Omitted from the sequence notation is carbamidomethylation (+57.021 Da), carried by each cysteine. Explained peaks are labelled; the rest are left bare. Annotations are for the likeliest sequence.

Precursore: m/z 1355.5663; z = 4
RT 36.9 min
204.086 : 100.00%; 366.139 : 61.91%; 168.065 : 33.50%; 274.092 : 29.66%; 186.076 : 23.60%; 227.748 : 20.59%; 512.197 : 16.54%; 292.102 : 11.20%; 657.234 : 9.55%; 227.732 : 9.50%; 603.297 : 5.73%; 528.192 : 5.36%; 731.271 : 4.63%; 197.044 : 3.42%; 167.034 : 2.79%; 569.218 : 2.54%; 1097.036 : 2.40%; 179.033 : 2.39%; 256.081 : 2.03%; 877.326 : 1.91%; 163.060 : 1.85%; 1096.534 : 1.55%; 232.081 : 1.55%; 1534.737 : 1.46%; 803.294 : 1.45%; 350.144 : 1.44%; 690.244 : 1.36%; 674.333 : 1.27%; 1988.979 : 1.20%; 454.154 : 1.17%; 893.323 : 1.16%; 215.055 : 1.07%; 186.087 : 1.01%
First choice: no confident match
Measured neutral mass: 5418.236 Da

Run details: Digested with trypsin. Fragmentation mode: HCD.